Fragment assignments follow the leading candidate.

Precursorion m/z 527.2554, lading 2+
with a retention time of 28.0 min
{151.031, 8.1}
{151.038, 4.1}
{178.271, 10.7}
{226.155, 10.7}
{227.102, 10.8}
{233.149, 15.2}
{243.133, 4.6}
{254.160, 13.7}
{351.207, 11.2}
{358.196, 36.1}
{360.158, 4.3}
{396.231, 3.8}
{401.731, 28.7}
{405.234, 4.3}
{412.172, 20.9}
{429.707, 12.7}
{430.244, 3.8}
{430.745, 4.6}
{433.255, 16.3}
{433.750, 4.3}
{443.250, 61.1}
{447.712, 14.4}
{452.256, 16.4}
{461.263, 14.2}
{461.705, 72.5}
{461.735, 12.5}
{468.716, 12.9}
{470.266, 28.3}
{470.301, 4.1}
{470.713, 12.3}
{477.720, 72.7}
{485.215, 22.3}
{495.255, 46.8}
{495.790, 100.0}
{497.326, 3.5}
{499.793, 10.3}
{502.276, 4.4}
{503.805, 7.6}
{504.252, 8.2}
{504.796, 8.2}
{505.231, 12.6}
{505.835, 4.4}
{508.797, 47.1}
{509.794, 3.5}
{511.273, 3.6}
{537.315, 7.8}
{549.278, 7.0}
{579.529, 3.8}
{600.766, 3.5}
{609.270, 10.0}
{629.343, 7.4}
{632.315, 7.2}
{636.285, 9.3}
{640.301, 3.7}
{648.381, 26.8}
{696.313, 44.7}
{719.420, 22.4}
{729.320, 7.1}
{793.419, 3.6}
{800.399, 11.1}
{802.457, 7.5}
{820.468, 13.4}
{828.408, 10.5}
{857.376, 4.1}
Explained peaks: {"y3+": 358.196, "y4+": 505.231, "y6+": 729.320, "y7+": 857.376, "y8++": 477.720, "b5+": 549.278, "b6+": 696.313, "b8++": 461.705, "y2-H2O+": 243.133, "y8-H2O++": 468.716, "b6-CH4SO+": 632.315, "p-CH4SO++": 495.255}
Peptide: VPQSHM[+15.9949]PEI [very high]
Mods: oxidation on M6; Precursor error: +0.2 ppm; Intensity explained: 31%; Bond coverage: 6 of 8; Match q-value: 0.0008
Likely also present: RYLSKATTL (2+, m/z 526.81): y2+ 233.149, y4+ 405.234, b3+ 433.255, b5+ 648.381, b6+ 719.420, b7+ 820.468

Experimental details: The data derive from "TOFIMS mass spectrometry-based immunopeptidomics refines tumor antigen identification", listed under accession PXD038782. Sample from Homo sapiens. The study implements ion mobility timsTOF mass spectrometry for immunopeptidomics of HLA-presented peptides and compares it with orbitrap-based immunopeptidomics on benign and malignant primary samples of solid tissue and hematological origin. Benign tissue immunopeptidomes were used to build reference databases and to identify tumor antigens. Experimental condition: extract: HLA ligand immunoaffinity purification; method: Orbitrap Fusion Lumos DDA. The spectra come from peptides that were not subjected to protease digestion. These are CID spectra.